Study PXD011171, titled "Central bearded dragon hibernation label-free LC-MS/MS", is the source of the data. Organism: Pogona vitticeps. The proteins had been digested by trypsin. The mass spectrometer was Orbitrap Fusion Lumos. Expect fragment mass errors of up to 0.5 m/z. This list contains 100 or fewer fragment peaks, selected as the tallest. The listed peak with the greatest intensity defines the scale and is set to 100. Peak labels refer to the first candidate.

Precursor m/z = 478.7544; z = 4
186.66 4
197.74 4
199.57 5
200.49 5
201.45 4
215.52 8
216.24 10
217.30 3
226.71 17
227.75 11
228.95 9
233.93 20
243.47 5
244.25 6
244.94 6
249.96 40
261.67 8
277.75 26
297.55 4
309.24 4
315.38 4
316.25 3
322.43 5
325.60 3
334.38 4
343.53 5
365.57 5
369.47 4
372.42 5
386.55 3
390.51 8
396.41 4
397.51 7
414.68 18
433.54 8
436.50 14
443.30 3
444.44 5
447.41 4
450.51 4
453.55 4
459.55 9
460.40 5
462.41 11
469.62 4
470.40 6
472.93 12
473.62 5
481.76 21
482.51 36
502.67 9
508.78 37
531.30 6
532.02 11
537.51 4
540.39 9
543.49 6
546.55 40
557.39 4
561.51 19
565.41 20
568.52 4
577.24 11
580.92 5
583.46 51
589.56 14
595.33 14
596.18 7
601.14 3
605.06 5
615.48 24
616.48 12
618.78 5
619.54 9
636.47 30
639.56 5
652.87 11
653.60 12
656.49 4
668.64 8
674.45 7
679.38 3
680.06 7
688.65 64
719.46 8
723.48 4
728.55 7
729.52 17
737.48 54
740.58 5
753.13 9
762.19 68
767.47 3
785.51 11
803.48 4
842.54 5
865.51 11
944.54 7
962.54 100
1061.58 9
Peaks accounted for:
322.43: y2
436.50: y3
459.55: y12³⁺
472.93: y8-H2O²⁺
481.76: y8²⁺
537.51: b4
565.41: y4
595.33: y10²⁺
636.47: y5
652.87: y11²⁺
674.45: b12²⁺
688.65: y12²⁺
719.46: y6-H2O
723.48: b6
737.48: y6
753.13: y13-H2O²⁺
762.19: y13²⁺
865.51: y7
962.54: y8
1061.58: y9
First choice: FELFADKVPKTAENFR - 99%
Mods: none; Theoretical neutral mass: 1910.9890 Da; Share of listed intensity explained: 38%; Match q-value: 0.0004; Stretches of unproven order: F1-L3, F15-R16